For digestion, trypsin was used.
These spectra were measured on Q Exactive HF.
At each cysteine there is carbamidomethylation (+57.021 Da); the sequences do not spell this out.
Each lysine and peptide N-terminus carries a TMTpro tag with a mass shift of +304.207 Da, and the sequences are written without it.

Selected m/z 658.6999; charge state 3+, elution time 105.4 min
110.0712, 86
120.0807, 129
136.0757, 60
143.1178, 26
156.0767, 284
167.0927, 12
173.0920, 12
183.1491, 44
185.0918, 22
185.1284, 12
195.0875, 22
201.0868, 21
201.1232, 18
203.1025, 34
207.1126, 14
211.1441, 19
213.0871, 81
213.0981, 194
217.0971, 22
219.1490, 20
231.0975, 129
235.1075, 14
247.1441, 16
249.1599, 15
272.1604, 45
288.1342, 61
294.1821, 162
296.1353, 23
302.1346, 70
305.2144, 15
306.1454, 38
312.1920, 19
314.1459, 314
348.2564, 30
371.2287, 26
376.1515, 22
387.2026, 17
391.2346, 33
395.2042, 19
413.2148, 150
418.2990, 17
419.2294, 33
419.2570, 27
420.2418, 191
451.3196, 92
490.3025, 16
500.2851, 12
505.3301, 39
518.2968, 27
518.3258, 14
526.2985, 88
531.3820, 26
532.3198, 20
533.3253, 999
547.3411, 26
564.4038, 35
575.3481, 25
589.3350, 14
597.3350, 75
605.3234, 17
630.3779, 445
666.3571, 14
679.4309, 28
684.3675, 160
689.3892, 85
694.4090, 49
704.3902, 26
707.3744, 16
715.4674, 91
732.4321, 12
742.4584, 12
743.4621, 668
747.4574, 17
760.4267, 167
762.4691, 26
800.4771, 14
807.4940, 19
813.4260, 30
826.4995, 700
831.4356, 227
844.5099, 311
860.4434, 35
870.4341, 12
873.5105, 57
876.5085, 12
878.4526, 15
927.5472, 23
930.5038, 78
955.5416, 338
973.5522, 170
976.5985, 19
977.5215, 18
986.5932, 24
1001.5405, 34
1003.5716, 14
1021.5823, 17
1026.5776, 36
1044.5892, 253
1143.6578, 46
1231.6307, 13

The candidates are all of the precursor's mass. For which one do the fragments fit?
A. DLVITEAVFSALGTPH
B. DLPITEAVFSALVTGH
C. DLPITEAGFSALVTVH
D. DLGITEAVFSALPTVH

Result: B, DLPITEAVFSALVTGH. Ion types: b and y; matched: 3 for A, 20 for B, 11 for C and 3 for D.

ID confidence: high, 99%
Ion assignments: y1 (156.0767) | y2 (213.0981) | y3 (314.1459) | y4 (413.2148) | y4^2+ (207.1126) | y5 (526.2985) | y6 (597.3350) | y7 (684.3675) | y8 (831.4356) | y9 (930.5038) | y10 (1001.5405) | y12 (1231.6307) | b1 (420.2418) | b2 (533.3253) | b3 (630.3779) | b4 (743.4621) | b5 (844.5099) | b6 (973.5522) | b7 (1044.5892) | b8 (1143.6578) | y2-H2O (195.0875) | y3-H2O (296.1353) | y4-H2O (395.2042) | y7-H2O (666.3571) | y8-H2O (813.4260) | b5-H2O (826.4995) | b6-H2O (955.5416) | b7-H2O (1026.5776) | a2 (505.3301) | a4 (715.4674) | internal-EA-CO (173.0920) | internal-LP-CO (183.1491) | internal-AL (185.1284) | internal-EA (201.0868) | internal-VT (201.1232) | internal-TE-CO (203.1025) | internal-LP (211.1441) | internal-TE-H2O (213.0871) | internal-FS-H2O (217.0971) | internal-VF-CO (219.1490) | internal-TE (231.0975) | internal-FS (235.1075) | internal-VF (247.1441) | internal-SAL (272.1604) | internal-FSA-H2O (288.1342) | internal-PIT-H2O (294.1821) | internal-TEA (302.1346) | internal-FSA (306.1454) | internal-PIT (312.1920) | internal-SALV (371.2287) | internal-FSAL (419.2294) | imm. H (110.0712) | imm. F (120.0807) | cleaved tag (305.2144)